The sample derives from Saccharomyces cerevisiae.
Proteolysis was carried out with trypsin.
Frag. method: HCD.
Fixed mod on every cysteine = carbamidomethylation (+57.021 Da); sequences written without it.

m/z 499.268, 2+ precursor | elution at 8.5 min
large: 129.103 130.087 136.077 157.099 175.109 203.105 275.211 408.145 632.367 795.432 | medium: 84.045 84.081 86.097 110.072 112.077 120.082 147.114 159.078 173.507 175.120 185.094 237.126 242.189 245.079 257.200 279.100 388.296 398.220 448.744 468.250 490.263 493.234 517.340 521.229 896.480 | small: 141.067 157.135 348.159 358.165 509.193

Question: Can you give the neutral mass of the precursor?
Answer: First m/z − 1.00728, then × 2: 996.521 Da.

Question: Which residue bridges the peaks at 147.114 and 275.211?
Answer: The step is 128.097; lysine (K) has residue mass 128.095 and matches it.

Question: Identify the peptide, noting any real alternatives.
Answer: TTYDEIKK, probability 0.99

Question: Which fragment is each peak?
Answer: y(6) at 795.432 | a(2) at 175.109 | y(1)-NH3 at 130.087 | y(1)-H2O at 129.103 | b(2) at 203.105 | imm. Y at 136.077 | y(5) at 632.367 | internal-YDE at 408.145 | y(2) at 275.211 | y(1) at 147.114 | imm. K-NH3 at 84.081 | imm. L/I at 86.097 | y(7) at 896.480 | y(7)++ at 448.744 | y(4) at 517.340 | y(6)++ at 398.220 | y(3) at 388.296 | internal-YD at 279.100 | b(2)-H2O at 185.094 | imm. E-H2O at 84.045 | internal-YDEI at 521.229 | internal-DE at 245.079 | internal-IK at 242.189 | p-H2O++ at 490.263 | y(2)-H2O at 257.200 | internal-DEI at 358.165 | internal-TYDE at 509.193 | b(3)-H2O at 348.159

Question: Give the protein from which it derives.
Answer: Glyceraldehyde-3-phosphate dehydrogenase 2 (TDH2, P00358), residues 251 to 258 (not unique: other genes encoding it, 1).